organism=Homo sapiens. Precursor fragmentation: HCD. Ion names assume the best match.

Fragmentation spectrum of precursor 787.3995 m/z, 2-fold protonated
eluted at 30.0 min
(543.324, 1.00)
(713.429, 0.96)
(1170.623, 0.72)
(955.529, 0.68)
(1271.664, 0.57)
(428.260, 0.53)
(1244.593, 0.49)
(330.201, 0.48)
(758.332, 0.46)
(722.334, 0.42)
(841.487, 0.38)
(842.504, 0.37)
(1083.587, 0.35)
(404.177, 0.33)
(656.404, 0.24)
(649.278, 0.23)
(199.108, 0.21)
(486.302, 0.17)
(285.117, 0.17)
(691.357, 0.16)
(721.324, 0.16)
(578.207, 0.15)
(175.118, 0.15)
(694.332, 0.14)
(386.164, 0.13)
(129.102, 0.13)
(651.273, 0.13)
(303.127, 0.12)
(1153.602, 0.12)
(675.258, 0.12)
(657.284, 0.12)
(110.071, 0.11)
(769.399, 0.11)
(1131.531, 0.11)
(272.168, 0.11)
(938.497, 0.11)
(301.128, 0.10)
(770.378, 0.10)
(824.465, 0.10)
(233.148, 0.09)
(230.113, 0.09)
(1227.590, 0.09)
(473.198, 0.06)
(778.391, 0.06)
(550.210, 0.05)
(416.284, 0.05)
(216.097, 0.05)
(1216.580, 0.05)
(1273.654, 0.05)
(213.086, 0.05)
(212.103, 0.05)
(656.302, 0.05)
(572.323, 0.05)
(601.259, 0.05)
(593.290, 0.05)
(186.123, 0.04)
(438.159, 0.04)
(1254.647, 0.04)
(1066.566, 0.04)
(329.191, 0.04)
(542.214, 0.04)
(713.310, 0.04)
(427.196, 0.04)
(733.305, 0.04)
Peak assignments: 233.148 (y2 +TL), 330.201 (y3 +P), 486.302 (y4 +R), 543.324 (y5 +G), 656.404 (y6 +L), 713.429 (y7 +G), 841.487 (y8 +Q), 955.529 (y9 +N), 1083.587 (y10 +Q), 1170.623 (y11 +S), 1271.664 (y12 +T), 303.127 (b3 +SSQ), 404.177 (b4 +T), 733.305 (b7 +SQN), 1244.593 (b12), 824.465 (y8-NH3), 938.497 (y9-NH3), 1066.566 (y10-NH3), 1153.602 (y11-NH3), 1254.647 (y12-NH3), 691.357 (y13-H2O²⁺), 285.117 (b3-H2O), 386.164 (b4-H2O), 473.198 (b5-H2O), 601.259 (b6-H2O), 778.391 (precursor-H2O²⁺), 199.108 (int. PT), 212.103 (int. QT-H2O), 216.097 (int. SQ), 230.113 (int. QT)
Ranking:
1) SSQTSQNQGLGRPTL - confident, 99%
Chemical formula: C63H108N22O25 | Error: -0.7 ppm | Bonds covered: 11 of 14 | Species: Homo sapiens | Measured neutral mass: 1572.784 Da | Stretches of unproven order: S1-Q3, T14-L15